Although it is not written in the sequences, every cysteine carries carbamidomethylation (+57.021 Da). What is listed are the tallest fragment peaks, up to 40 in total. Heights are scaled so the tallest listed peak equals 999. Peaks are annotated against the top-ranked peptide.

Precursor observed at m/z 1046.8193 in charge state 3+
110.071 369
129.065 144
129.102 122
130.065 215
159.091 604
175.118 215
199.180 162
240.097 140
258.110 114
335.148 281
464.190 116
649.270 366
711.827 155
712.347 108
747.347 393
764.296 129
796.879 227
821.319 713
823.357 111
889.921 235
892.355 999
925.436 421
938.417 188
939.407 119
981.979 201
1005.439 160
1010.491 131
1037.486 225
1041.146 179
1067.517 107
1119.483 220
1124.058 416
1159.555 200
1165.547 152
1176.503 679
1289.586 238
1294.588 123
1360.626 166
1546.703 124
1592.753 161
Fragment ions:
- 892.355: y8
- 821.319: y7
- 1176.503: y11
- 159.091: immonium W
- 925.436: b16^2+
- 1124.058: b20^2+
- 747.347: b13^2+
- 110.071: immonium H
- 649.270: y5
- 335.148: y2
- 1289.586: y12
- 889.921: b15^2+
- 796.879: b14^2+
- 1037.486: b9
- 1119.483: y10
- 175.118: y1
- 981.979: b17^2+
- 938.417: b8
- 1041.146: precursor-NH3^3+
- 1360.626: y13
- 199.180: a2
- 1592.753: b14
- 1005.439: y9
- 711.827: b12^2+
- 1165.547: b10
- 129.065: internal AG
- 1010.491: b18^2+
- 764.296: y6
- 1546.703: y14
- 1294.588: b11
- 464.190: y3
- 1067.517: b19^2+
Peptide call: LLNSEHEDVQEQAVWALGNIAGDNAECR (99%)
Modified residues: only the fixed ones | Mass error: -3.6 ppm | Share of listed intensity explained: 89% | Cleavages seen: 19 of 27 | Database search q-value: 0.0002 | Protein match: Importin subunit alpha-6 (KPNA5, O15131) | Precursor neutral mass: 3137.436 Da | Order not fixed by the main ion series: L1-D8, N24-A25

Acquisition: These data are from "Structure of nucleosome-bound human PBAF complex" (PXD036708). Sample species: Homo sapiens. Sample details: strain: Expi293F; material: purified recombinant PBAF complex bound to acetylated nucleosome; treatment: DSS cross-linking with ADP-BeF3. The digestion used trypsin. The fragmentation method was HCD, and the measurements were made on Q Exactive.